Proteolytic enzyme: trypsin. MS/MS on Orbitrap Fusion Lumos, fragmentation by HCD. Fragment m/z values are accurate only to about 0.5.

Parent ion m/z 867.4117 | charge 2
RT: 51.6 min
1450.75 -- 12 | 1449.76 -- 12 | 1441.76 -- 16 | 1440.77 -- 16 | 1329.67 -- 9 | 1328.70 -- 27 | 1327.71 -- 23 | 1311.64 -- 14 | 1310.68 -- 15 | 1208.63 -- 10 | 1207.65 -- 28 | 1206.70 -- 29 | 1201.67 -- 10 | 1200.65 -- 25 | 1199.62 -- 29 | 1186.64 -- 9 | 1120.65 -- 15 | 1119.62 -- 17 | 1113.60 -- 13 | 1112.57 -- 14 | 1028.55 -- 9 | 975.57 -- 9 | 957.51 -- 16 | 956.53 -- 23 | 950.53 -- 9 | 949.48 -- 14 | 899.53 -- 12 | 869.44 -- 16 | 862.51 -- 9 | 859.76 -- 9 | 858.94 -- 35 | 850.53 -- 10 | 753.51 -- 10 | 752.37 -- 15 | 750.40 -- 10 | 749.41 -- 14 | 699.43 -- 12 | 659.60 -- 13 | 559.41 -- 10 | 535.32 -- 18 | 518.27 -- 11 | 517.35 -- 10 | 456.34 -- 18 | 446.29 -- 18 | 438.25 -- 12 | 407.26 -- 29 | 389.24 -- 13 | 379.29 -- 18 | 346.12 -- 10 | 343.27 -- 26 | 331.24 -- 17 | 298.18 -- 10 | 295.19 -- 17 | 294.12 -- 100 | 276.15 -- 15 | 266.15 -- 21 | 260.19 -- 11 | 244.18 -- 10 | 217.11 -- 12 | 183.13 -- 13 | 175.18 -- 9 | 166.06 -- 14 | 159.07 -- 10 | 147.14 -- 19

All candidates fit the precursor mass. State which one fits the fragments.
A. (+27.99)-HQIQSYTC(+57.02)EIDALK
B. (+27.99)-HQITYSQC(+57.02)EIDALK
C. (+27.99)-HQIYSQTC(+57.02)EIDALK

A
Match counts for b and y ions: 14 for A, 10 for B and 11 for C.

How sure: fairly confident
Matched peaks: 294.12 = b2, 407.26 = b3, 1199.62 = y10, 1200.65 = y10 iso1, 1327.71 = y11, 266.15 = a2, 147.14 = y1, 379.29 = a3, 535.32 = b4, 446.29 = y4, 331.24 = y3, 1441.76 = y12 iso1, 1440.77 = y12, 869.44 = b7-NH3, 276.15 = b2-H2O, 1310.68 = y11-NH3, 949.48 = y8, 166.06 = b1, 1112.57 = y9, 1311.64 = y11-NH3 iso1, 389.24 = b3-H2O, 260.19 = y2, 518.27 = b4-NH3, 559.41 = y5, 517.35 = b4-H2O, 950.53 = y8 iso1, 1028.55 = b8-H2O